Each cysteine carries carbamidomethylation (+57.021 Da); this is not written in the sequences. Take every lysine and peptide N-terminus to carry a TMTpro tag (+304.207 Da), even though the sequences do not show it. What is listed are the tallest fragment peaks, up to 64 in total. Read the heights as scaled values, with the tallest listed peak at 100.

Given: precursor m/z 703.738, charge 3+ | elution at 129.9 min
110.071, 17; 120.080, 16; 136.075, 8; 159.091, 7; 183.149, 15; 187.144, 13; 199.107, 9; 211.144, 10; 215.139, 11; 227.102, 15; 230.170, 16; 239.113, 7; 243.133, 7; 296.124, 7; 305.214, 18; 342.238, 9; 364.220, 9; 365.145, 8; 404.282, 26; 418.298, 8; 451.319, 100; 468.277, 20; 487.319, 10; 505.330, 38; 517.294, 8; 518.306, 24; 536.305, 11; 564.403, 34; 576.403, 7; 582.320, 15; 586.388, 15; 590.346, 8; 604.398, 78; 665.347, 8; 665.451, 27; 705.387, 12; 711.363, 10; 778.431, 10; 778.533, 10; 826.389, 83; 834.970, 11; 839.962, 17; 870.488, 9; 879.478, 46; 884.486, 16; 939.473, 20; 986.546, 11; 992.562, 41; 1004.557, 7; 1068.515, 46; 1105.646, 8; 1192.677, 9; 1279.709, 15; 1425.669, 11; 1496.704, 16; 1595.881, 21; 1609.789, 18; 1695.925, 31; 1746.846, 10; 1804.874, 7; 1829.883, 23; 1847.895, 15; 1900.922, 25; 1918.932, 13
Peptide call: VTVPESSLITLETAPLL with a sodium ion in place of a proton (+21.982 Da); the site is not settled, 0.90
Observed mass: 2108.192 Da
Ion assignments:
342.238 → y3
665.347 → y6
778.431 → y7
879.478 → y8
992.562 → y9
1105.646 → y10
1192.677 → y11
1279.709 → y12
404.282 → b1
505.330 → b2
604.398 → b3
1004.557 → b7
1595.881 → b12
487.319 → b2-H2O
586.388 → b3-H2O
986.546 → b7-H2O
576.403 → a3
305.214 → intact tag

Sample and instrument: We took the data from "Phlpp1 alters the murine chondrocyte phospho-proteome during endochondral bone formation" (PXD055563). Organism: Mus musculus. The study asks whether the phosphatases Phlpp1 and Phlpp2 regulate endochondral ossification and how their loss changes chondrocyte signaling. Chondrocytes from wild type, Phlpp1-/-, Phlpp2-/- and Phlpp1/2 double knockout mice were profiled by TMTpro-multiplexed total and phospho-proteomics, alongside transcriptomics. Sample conditions: material: chondrocytes; extract: total protein (unenriched); fraction: 05. Enzyme used for proteolysis: trypsin. Data were collected on Orbitrap Fusion Lumos.